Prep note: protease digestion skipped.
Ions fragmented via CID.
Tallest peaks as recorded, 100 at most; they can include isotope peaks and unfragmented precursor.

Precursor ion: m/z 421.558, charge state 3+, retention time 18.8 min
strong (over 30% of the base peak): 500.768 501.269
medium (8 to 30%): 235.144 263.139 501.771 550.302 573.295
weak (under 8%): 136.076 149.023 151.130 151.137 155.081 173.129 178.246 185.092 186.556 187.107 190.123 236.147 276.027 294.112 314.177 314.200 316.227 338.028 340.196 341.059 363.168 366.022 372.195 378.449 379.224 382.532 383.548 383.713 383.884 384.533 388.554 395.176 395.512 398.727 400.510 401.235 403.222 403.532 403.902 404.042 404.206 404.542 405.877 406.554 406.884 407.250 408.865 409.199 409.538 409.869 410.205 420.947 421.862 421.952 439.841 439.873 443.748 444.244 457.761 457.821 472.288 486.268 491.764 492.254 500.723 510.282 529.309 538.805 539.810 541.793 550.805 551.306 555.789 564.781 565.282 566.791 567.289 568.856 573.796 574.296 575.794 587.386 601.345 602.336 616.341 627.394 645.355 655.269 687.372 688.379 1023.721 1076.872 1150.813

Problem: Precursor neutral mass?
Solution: 1261.652 Da, calculated as (m/z − 1.00728) × 3.

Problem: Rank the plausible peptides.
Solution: YVNERNARAAV, probability 99%

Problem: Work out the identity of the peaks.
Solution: 136.08 [imm. Y], 235.14 [a2], 236.15 [a2 iso1], 263.14 [b2], 379.22 [y7²⁺], 443.75 [y8²⁺], 491.76 [y9-H2O²⁺], 492.25 [y9-NH3²⁺], 500.77 [y9²⁺], 501.27 [y9²⁺ iso1], 501.77 [y9²⁺ iso2], 541.79 [y10-NH3²⁺], 550.30 [y10²⁺], 550.81 [y10²⁺ iso1], 551.31 [y10²⁺ iso2], 564.78 [b10-NH3²⁺], 565.28 [b10-NH3²⁺ iso1], 573.30 [b10²⁺], 573.80 [b10²⁺ iso1], 574.30 [b10²⁺ iso2], 601.35 [y6]

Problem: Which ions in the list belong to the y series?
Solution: y6, y7, y8, y9 and y10.

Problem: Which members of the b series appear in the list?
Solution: b2 and b10.

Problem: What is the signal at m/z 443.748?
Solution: Peak at m/z 443.748, assigned y8²⁺: the last 8 residues (ERNARAAV), charge 2+.

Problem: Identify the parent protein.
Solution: Heterogeneous nuclear ribonucleoproteins C1/C2 (HNRNPC, P07910), residues 57 to 67.